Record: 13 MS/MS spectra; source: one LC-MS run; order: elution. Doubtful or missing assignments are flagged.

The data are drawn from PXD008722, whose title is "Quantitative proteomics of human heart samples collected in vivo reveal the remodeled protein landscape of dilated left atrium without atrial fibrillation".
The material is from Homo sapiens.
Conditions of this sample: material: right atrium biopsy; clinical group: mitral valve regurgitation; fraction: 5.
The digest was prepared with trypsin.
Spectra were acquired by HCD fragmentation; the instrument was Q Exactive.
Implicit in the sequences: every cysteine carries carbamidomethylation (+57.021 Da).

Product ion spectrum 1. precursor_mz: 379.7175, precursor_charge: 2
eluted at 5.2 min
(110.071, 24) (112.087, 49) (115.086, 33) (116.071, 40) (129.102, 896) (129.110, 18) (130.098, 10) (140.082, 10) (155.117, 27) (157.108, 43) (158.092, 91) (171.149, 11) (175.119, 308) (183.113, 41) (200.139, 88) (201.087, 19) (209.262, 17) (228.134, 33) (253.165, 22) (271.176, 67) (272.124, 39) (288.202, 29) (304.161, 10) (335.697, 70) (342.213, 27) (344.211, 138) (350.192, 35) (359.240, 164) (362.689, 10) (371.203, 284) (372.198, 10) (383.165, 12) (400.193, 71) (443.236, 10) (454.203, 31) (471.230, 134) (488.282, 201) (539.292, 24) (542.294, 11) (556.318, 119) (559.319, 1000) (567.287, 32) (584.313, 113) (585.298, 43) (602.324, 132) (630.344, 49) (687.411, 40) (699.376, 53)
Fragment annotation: y1 +R = 175.119, y2 +L = 288.202, y3 +A = 359.240, y4 +Q(deam) = 488.282, y6 +GG = 602.324, b4 = 400.193, b5 +A = 471.230, b6 +L = 584.313, y1-H2O = 157.108, y1-NH3 = 158.092, y2-NH3 = 271.176, y3-NH3 = 342.213, y6-NH3 = 585.298, b4-NH3 = 383.165, b5-NH3 = 454.203, b6-NH3 = 567.287, a4 = 372.198, a5 = 443.236, a6 = 556.318, p-NH3(2+) = 371.203, immonium R-NH3 = 112.087
Top hit: RGGQ(deam)ALR (0.99)

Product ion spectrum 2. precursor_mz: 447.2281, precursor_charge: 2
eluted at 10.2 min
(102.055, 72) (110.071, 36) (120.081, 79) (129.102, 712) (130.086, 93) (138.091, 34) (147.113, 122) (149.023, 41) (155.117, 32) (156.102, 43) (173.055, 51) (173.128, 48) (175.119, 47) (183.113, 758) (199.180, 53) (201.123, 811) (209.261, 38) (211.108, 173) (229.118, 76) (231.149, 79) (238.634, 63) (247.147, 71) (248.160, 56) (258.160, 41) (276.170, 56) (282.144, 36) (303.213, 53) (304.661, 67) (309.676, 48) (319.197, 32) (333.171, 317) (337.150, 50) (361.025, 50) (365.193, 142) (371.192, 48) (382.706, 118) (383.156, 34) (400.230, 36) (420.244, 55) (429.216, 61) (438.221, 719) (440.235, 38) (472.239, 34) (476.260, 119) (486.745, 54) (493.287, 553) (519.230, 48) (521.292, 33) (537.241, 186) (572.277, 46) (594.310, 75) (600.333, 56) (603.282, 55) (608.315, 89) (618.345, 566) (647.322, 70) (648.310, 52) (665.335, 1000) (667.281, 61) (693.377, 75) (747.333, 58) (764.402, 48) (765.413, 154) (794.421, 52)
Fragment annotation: y1 +K = 147.113, y2 +R = 303.213, y3 +W(kyn) = 493.287, y4 +D = 608.315, y4(2+) = 304.661, y5 +G = 665.335, y5(2+) = 333.171, y6 +V = 764.402, y6(2+) = 382.706, b2 +EV = 229.118, b6 = 747.333, y1-H2O = 129.102, y1-NH3 = 130.086, y3-NH3 = 476.260, y5-H2O = 647.322, y5-NH3 = 648.310, b2-H2O = 211.108, b4-H2O = 383.156, a1 = 102.055, a2 = 201.123, p-H2O(2+) = 438.221, int. GD = 173.055, int. GDW(kyn)R = 519.230
Top hit: EVGDW(kyn)RK (0.90)

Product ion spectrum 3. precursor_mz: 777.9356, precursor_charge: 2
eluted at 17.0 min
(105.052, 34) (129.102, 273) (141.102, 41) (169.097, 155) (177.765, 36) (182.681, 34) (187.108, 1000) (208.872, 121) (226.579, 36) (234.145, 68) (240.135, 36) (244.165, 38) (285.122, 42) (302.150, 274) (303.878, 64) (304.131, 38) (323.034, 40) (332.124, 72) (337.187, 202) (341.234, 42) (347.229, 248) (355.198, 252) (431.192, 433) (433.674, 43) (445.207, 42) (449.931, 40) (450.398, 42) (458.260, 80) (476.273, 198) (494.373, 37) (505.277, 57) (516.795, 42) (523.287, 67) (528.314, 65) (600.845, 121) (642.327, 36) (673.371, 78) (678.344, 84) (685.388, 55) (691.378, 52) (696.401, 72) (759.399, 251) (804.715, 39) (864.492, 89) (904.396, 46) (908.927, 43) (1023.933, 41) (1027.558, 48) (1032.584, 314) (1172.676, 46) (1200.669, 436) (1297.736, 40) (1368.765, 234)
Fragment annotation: y2 +PA = 187.108, y4 +PA = 355.198, y6 +PA = 523.287, y8 +PA = 691.378, y12 = 1027.558, b5 = 528.314, b7 +PA = 696.401, b9 +PA = 864.492, b11 +PA = 1032.584, b11(2+) = 516.795, b13 +PA = 1200.669, b13(2+) = 600.845, b14 +P = 1297.736, b15 +A = 1368.765, y2-H2O = 169.097, y4-H2O = 337.187, b2-H2O = 240.135, a13 = 1172.676, int. PAPAPA = 505.277
Top hit: KEAAKPAPAPAPAPAPA (0.90)

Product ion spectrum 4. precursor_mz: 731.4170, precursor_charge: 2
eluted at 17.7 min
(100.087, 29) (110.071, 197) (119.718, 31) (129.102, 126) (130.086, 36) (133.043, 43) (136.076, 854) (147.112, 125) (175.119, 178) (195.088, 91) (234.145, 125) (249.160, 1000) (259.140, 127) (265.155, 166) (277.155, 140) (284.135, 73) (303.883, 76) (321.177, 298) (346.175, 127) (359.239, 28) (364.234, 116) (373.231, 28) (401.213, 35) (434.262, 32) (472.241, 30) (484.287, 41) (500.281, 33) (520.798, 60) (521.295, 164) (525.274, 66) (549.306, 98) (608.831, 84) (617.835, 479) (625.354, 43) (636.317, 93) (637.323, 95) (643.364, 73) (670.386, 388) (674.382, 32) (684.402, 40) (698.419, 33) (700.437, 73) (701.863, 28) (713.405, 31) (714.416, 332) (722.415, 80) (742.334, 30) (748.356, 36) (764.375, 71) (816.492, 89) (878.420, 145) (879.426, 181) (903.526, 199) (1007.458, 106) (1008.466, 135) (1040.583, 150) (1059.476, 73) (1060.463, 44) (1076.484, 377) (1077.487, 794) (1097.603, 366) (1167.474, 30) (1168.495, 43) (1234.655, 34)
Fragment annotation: y1 +R = 175.119, y3 +AL = 359.239, y7 = 816.492, y8 +S = 903.526, y9 +H = 1040.583, y9(2+) = 520.798, y10 +G = 1097.603, y10(2+) = 549.306, y11 +H = 1234.655, y11(2+) = 617.835, y12(2+) +L = 674.382, b3 +LLH = 364.234, y11-H2O(2+) = 608.831, immonium H = 110.071, y9(2+)+i = 521.295
Top hit: LLHGHSSLKEALR as its M+1 isotope (0.90)

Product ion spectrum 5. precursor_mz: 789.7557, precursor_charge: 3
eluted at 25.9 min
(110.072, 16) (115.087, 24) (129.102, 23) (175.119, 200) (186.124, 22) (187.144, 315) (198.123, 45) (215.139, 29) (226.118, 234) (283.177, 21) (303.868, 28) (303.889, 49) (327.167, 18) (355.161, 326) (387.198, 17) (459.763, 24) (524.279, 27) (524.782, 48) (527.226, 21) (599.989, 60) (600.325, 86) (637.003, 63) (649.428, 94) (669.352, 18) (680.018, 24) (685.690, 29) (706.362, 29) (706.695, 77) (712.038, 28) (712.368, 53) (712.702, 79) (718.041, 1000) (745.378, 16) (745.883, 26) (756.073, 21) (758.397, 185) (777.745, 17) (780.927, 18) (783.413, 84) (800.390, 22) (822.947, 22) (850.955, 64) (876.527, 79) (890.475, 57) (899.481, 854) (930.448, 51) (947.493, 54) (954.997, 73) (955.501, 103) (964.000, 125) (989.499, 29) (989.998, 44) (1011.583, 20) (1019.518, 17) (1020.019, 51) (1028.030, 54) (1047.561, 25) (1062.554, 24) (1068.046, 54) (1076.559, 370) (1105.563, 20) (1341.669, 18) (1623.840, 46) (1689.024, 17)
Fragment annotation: y1 +R = 175.119, y3 +PD = 387.198, y5 +RY = 706.362, y7(2+) +VL = 459.763, y8 +E = 1047.561, y8(2+) = 524.279, y12(2+) = 758.397, y14(2+) +GK = 850.955, y15(2+) +P = 899.481, y16(2+) +E = 964.000, y17(2+) +Q = 1028.030, y17(3+) = 685.690, y18(3+) +P = 718.041, b2 +TL = 215.139, b10 = 1076.559, y15-H2O(2+) = 890.475, y16-H2O(2+) = 954.997, y17-NH3(2+) = 1019.518, y18-NH3(2+) = 1068.046, a2 = 187.144, p-H2O(3+) = 783.413, int. GK = 186.124, int. PQ-CO = 198.123, int. PQ = 226.118, int. PGK = 283.177, int. PQE = 355.161, y8(2+)+i = 524.782, y16-H2O(2+)+i = 955.501, y17-NH3(2+)+i = 1020.019
Top hit: TLPQEPGKPQKDEVLRYPDR as its M+1 isotope (0.99)

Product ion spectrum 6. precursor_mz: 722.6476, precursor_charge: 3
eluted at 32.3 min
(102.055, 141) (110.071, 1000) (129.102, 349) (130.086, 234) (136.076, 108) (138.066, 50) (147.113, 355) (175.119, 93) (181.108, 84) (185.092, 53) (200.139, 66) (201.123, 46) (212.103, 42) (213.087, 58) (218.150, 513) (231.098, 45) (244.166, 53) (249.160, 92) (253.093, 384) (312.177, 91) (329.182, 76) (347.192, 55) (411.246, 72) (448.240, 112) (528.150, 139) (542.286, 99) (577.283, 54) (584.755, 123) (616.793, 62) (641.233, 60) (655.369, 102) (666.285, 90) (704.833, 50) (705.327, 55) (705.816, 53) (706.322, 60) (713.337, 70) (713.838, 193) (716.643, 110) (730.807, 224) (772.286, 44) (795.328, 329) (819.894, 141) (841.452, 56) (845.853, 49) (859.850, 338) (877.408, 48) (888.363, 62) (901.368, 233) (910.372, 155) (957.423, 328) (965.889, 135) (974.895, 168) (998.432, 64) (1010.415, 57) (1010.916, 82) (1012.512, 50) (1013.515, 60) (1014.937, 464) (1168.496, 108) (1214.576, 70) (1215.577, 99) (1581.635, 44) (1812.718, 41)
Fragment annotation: y1 +K = 147.113, y2 +A = 218.150, y3 +E = 347.192, y4 +T = 448.240, y5 +E = 577.283, y6 +E = 706.322, y8 +YE = 998.432, y13(2+) = 819.894, y14(2+) +D = 877.408, y15(2+) +C = 957.423, y16(2+) +D = 1014.937, b2 +HD = 253.093, b4 +CD = 528.150, b5 +L = 641.233, b9 = 1168.496, b9(2+) = 584.755, b10(2+) +Y = 666.285, b11(2+) +E = 730.807, b12(2+) +E = 795.328, b13(2+) +E = 859.850, b14(2+) +T = 910.372, b15(2+) +E = 974.895, b16(2+) +A = 1010.415, y1-H2O = 129.102, y1-NH3 = 130.086, y2-H2O = 200.139, y2-NH3 = 201.123, y3-H2O = 329.182, b14-H2O(2+) = 901.368, b15-H2O(2+) = 965.889, p-H2O(3+) = 716.643, int. ET-H2O = 213.087, int. ET = 231.098, immonium E = 102.055, immonium H = 110.071, immonium Y = 136.076, b16(2+)+i = 1010.916
Top hit: HDCDLLREQ(deam)YEEETEAK (0.95)

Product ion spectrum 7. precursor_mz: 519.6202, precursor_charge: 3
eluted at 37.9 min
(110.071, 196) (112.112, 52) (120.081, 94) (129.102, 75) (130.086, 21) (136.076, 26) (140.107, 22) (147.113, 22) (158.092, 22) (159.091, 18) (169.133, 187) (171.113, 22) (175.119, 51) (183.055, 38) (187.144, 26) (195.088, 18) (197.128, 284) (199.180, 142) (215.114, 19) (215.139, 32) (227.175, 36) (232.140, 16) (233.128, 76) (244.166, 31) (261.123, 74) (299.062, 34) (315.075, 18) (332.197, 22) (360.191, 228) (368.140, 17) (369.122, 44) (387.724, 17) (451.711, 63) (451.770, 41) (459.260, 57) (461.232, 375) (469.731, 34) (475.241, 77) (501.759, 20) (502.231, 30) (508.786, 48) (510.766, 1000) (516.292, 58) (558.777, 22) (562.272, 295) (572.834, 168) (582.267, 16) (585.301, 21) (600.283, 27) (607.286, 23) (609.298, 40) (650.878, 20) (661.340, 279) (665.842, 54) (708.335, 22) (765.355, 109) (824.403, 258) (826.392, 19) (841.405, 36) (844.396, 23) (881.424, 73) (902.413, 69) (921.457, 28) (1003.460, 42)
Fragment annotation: none
Top hit: unidentified

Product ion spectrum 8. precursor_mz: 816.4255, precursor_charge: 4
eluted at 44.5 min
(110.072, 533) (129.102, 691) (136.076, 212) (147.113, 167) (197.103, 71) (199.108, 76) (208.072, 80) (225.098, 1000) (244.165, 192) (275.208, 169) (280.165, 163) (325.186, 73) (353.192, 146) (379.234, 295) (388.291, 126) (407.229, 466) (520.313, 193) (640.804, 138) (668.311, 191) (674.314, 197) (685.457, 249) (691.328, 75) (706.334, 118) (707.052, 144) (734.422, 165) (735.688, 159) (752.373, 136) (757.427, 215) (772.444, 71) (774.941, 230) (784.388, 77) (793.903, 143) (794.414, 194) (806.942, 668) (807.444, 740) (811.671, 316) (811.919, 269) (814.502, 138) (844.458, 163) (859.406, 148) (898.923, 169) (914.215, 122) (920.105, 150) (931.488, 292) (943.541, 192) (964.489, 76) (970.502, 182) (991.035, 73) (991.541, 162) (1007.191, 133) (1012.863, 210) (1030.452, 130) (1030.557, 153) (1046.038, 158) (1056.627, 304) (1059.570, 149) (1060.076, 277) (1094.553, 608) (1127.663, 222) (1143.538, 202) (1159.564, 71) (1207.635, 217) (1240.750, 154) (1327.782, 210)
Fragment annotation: y1 +K = 147.113, y2 +K = 275.208, y3 +I = 388.291, y6 +PTV = 685.457, y7 +E = 814.502, y8 +E = 943.541, y9 +L = 1056.627, y10 +A = 1127.663, y11 +L = 1240.750, y12 +S = 1327.782, y18(2+) = 991.035, y19(2+) +H = 1059.570, y27(3+) = 1012.863, b2 +SH = 225.098, b3 +K = 353.192, b7 = 752.373, b9 +DY = 1030.452, b10 +I = 1143.538, b11(2+) +H = 640.804, b12(2+) +T = 691.328, b16(2+) = 898.923, b18(3+) +HS = 674.314, b20(3+) +LA = 735.688, b21(2+) +L = 1159.564, b23(3+) +EE = 859.406, y1-H2O = 129.102, a2 = 197.103, p-NH3(4+) = 811.671, int. PT = 199.108, immonium H = 110.072, immonium Y = 136.076, p-NH3(4+)+i = 811.919, y18(2+)+i = 991.541, y19(2+)+i = 1060.076
Top hit: SHKNVADDYIHTAACLHSLALEEPTVIKK as its M+2 isotope (0.99)

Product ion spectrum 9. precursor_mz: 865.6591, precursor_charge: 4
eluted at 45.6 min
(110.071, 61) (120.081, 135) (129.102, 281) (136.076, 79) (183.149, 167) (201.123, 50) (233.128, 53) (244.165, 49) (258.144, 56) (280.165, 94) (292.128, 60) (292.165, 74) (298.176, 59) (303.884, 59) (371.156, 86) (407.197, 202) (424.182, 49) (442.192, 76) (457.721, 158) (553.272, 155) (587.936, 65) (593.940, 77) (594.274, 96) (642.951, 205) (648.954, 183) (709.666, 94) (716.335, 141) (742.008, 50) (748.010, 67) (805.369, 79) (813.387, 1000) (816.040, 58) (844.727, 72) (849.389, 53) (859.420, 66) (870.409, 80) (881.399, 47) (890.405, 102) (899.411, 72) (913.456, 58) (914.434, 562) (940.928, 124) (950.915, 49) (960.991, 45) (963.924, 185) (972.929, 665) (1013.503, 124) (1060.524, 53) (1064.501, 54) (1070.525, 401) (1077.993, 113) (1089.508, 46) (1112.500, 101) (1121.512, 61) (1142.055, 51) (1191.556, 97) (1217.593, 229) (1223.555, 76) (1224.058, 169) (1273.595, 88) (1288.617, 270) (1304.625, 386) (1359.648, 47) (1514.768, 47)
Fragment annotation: y5 = 553.272, y6 +Y = 716.335, y7 +P = 813.387, y7(2+) = 407.197, y8 +T = 914.434, y8(2+) = 457.721, y9 +V = 1013.503, y10 +G = 1070.525, y11 +F = 1217.593, y12 +S = 1304.625, y14 +PL = 1514.768, b2 +YK = 292.165, b14(2+) = 805.369, b16(2+) +ST = 899.411, b17(2+) +M(ox) = 972.929, b17(3+) = 648.954, b19(2+) +PL = 1077.993, b20(2+) +S = 1121.512, b20(3+) = 748.010, b22(2+) +FG = 1223.555, b22(3+) = 816.040, b16-H2O(2+) = 890.405, b17-H2O(2+) = 963.924, b20-H2O(2+) = 1112.500, int. LS = 201.123, int. GVT = 258.144, int. PLS-H2O = 280.165, int. SFG = 292.128, int. PLS = 298.176, immonium H = 110.071, immonium F = 120.081, immonium Y = 136.076, b22(2+)+i = 1224.058
Top hit: YKGEFDETRFHAGASTM(ox)PLSFGVTPYGYASR as its M+1 isotope (0.90)

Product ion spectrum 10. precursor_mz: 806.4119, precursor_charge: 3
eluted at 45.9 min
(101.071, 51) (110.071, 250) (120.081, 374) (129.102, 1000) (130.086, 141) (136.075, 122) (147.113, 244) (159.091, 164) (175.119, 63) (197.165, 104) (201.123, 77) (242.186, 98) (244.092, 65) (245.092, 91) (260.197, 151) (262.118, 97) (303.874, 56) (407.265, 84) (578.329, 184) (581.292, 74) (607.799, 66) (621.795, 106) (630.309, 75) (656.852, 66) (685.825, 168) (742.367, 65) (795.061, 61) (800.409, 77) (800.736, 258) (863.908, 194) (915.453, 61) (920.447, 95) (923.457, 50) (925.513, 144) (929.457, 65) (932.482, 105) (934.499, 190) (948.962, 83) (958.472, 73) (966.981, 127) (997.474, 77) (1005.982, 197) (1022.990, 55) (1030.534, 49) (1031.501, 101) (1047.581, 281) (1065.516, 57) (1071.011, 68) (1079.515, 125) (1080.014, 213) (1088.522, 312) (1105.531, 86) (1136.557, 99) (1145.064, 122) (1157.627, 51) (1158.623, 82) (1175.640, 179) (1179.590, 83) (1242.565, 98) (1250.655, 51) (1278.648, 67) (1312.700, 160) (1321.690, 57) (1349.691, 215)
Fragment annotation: y1 +K = 147.113, y2 +I = 260.197, y3 +F = 407.265, y5 +GN = 578.329, y8 +ENI = 934.499, y9 +L = 1047.581, y10 +Q = 1175.640, y11 +H = 1312.700, y11(2+) = 656.852, y15(2+) = 923.457, y16(2+) +S = 966.981, y17(2+) +E = 1031.501, y18(2+) +N = 1088.522, y19(2+) +I = 1145.064, b2 +KI = 242.186, b8 = 915.453, b9 +W(kyn) = 1105.531, b10(2+) +H = 621.795, b11(2+) +Q = 685.825, b12(2+) +L = 742.367, b14(2+) +EN = 863.908, b15(2+) +I = 920.447, b16(2+) +G = 948.962, b17(2+) +N = 1005.982, b18(2+) +F = 1079.515, y1-H2O = 129.102, y1-NH3 = 130.086, y10-H2O = 1157.627, y10-NH3 = 1158.623, y16-NH3(2+) = 958.472, y17-NH3(2+) = 1022.990, y18-NH3(2+) = 1080.014, y19-NH3(2+) = 1136.557, b17-NH3(2+) = 997.474, b18-NH3(2+) = 1071.011, p-H2O(3+) = 800.409, p-NH3(3+) = 800.736, int. NE = 244.092, int. NF = 262.118, immonium Q = 101.071, immonium H = 110.071, immonium F = 120.081, immonium W = 159.091
Top hit: KINESTQNW(kyn)HQLENIGNFIK (0.90)

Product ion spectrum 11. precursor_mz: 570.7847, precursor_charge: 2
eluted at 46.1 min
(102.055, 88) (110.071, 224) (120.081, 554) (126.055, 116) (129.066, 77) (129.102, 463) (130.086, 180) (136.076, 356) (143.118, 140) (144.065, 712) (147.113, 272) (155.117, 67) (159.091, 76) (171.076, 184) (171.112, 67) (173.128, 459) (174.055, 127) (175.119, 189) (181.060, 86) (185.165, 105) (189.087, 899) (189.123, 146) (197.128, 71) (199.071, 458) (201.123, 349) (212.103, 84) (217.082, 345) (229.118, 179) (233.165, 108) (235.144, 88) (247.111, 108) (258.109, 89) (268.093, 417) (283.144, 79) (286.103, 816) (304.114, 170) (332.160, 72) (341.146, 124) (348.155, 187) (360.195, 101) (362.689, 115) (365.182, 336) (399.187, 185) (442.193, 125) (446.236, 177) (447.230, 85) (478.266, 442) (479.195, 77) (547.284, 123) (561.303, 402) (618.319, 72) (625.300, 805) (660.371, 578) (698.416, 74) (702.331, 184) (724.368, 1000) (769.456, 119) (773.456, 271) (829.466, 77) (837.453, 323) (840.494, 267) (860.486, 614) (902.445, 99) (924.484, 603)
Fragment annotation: y1 +K = 147.113, y2 +W(diox) = 365.182, y3 +L = 478.266, y4 +M(ox) = 625.300, y5 +V = 724.368, y5(2+) = 362.689, y6 +L = 837.453, y7 +S = 924.484, b2 +DT = 217.082, b3 +S = 304.114, y1-H2O = 129.102, y1-NH3 = 130.086, y2-NH3 = 348.155, y4-CH4SO = 561.303, y5-CH4SO = 660.371, y6-CH4SO = 773.456, y7-CH4SO = 860.486, b2-H2O = 199.071, b3-H2O = 286.103, b4-H2O = 399.187, a2 = 189.087, int. SL-CO = 173.128, int. SL = 201.123, int. VM(ox) = 247.111, int. LW(diox) = 332.160, int. LVM(ox) = 360.195, int. SLVM(ox) = 447.230, int. M(ox)LW(diox) = 479.195, immonium W = 159.091
Top hit: DTSLVM(ox)LW(diox)K (0.90)

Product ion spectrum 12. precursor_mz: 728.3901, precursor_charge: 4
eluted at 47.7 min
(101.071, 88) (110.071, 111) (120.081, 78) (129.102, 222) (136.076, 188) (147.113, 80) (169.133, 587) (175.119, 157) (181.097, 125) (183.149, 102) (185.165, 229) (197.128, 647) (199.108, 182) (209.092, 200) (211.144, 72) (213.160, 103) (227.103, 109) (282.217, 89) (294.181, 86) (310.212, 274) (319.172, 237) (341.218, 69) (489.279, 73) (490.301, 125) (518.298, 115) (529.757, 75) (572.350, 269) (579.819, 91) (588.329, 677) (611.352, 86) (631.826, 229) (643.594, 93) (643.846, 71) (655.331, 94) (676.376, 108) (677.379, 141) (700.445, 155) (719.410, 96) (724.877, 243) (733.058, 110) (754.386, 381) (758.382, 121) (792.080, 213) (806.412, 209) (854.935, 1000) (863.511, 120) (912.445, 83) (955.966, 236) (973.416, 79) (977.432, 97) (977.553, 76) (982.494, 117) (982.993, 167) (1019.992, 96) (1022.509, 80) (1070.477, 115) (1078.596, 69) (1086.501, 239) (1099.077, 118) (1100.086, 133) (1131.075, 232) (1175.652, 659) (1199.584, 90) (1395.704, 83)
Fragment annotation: y1 +R = 175.119, y5 = 572.350, y6 +K = 700.445, y7 +Y = 863.511, y8 +N = 977.553, y8(2+) = 489.279, y9 +T = 1078.596, y10 +P = 1175.652, y10(2+) = 588.329, y17(2+) = 982.494, y17(3+) = 655.331, y20(2+) +PTV = 1131.075, y21(3+) +L = 792.080, b2 +EP = 227.103, b13(2+) = 754.386, y10-NH3(2+) = 579.819, y20-CH4SO(2+) = 1099.077, b2-H2O = 209.092, b5-H2O = 518.298, a2 = 199.108, int. IPV = 310.212, int. QVL = 341.218, immonium Q = 101.071, immonium H = 110.071, immonium Y = 136.076, y17(2+)+i = 982.993
Top hit: EPIPVLPTVHYNM(ox)GGIPTNYKGQVLR as its M+1 isotope (0.90)

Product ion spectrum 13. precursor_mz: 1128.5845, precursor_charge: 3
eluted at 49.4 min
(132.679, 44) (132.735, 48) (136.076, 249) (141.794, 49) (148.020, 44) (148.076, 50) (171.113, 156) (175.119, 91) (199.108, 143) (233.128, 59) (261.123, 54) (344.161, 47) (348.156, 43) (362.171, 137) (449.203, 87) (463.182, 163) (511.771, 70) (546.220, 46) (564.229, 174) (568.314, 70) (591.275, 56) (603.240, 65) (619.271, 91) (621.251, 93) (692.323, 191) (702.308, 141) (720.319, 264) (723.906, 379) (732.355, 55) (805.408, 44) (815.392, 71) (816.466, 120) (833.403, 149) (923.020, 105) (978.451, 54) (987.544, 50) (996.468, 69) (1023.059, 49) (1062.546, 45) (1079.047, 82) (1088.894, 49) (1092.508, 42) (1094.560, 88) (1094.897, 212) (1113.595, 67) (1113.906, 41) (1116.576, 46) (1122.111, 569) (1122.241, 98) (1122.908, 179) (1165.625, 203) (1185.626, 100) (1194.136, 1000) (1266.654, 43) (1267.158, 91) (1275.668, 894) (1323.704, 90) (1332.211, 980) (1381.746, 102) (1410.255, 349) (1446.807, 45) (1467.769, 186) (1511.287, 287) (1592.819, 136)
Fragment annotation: y1 +R = 175.119, y8(2+) = 511.771, y9(2+) +I = 568.314, y12 +PTI = 1446.807, y12(2+) = 723.906, y14(2+) +GK = 816.466, y16(2+) +NV = 923.020, y17(2+) +E = 987.544, y18(2+) +A = 1023.059, y20(2+) +PT = 1122.111, y21(2+) +S = 1165.625, y22(2+) +G = 1194.136, y23(2+) +Y = 1275.668, y24(2+) +L = 1332.211, y25(2+) +V = 1381.746, y26(2+) +G = 1410.255, y27(2+) +D = 1467.769, y28(2+) +S = 1511.287, y29(2+) +Y = 1592.819, y30(3+) +P = 1094.560, b2 +TP = 199.108, b3 +Y = 362.171, b4 +S = 449.203, b5 +D = 564.229, b6 +G = 621.251, b7 +V = 720.319, b8 +L = 833.403, b9 +Y = 996.468, y20-NH3(2+) = 1113.595, y22-NH3(2+) = 1185.626, y23-H2O(2+) = 1266.654, y23-NH3(2+) = 1267.158, y24-NH3(2+) = 1323.704, b3-H2O = 344.161, b5-H2O = 546.220, b6-H2O = 603.240, b7-H2O = 702.308, b8-H2O = 815.392, b9-H2O = 978.451, a2 = 171.113, a7 = 692.323, a8 = 805.408, p-H2O(3+) = 1122.241, int. PY-CO = 233.128, int. PY = 261.123, int. PYS = 348.156, int. PYSD = 463.182, int. PYSDGV = 619.271, immonium Y = 136.076, y30(3+)+i = 1094.897
Top hit: TPYSDGVLYGSPTAENVGKPTIIEITAYNRR as its M+1 isotope (0.99)